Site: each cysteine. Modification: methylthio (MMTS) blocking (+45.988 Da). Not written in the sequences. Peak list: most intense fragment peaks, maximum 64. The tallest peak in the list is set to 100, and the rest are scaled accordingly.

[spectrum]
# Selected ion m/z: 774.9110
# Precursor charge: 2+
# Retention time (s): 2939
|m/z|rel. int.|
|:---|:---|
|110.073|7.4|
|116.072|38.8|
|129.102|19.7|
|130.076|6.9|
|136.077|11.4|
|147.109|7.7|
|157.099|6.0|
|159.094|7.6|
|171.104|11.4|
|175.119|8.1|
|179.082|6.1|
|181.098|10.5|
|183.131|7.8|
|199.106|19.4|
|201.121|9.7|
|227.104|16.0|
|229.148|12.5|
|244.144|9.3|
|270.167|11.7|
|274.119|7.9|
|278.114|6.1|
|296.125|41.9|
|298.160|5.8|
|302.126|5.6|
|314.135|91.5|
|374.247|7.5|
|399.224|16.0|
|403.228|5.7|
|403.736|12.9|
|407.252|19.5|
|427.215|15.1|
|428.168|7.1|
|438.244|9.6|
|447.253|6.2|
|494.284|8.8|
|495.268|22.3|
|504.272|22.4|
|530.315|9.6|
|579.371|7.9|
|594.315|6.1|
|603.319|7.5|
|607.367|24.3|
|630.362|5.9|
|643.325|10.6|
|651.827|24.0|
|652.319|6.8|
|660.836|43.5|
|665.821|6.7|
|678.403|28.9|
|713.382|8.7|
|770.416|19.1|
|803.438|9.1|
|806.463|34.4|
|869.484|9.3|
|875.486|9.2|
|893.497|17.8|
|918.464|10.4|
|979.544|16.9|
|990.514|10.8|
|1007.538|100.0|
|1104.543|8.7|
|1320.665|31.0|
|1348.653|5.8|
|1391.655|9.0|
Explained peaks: 116.072 (y(1) +P); 407.252 (b(3) +RIH); 494.284 (b(4) +S); 607.367 (b(5) +L); 678.403 (b(6) +A); 806.463 (b(7) +Q); 403.736 (b(7)(2+)); 893.497 (b(8) +S); 447.253 (b(8)(2+)); 1007.538 (b(9) +N); 504.272 (b(9)(2+)); 603.319 (b(11)(2+) +PT); 1320.665 (b(12) +D); 660.836 (b(12)(2+)); 427.215 (y(4)-H2O); 875.486 (b(8)-H2O); 438.244 (b(8)-H2O(2+)); 990.514 (b(9)-NH3); 495.268 (b(9)-H2O(2+)); 594.315 (b(11)-H2O(2+)); 651.827 (b(12)-H2O(2+)); 652.319 (b(12)-NH3(2+)); 579.371 (a(5)); 979.544 (a(9)); 181.098 (internal PT-H2O); 199.106 (internal PT); 110.073 (imm. H)
Best candidate: RIHSLAQSNPTDIP 99%
Modifications: none; Formula: C66H109N21O22; Explained intensity: 55%; Bond coverage: 10 of 13; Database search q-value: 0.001
Probably co-isolated: ESPEWDSLNDARK/2 at m/z 773.86, with 314.135 (b(3)); 803.438 (y(7)); 918.464 (y(8)); 1104.543 (y(9))

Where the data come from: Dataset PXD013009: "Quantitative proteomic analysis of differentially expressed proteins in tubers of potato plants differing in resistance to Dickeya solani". Material from Solanum tuberosum was analysed. The study compares tuber proteomes of potato cultivars and diploid Solanum hybrid clones that are highly resistant or susceptible to the soft-rot bacterium Dickeya solani. Tubers were wounded and inoculated with bacteria, mock-inoculated with water, or left intact, and sampled 8 hours later for label-free proteomics. Sample details: material: tuber tissue. Protease: trypsin. MS used: Q Exactive.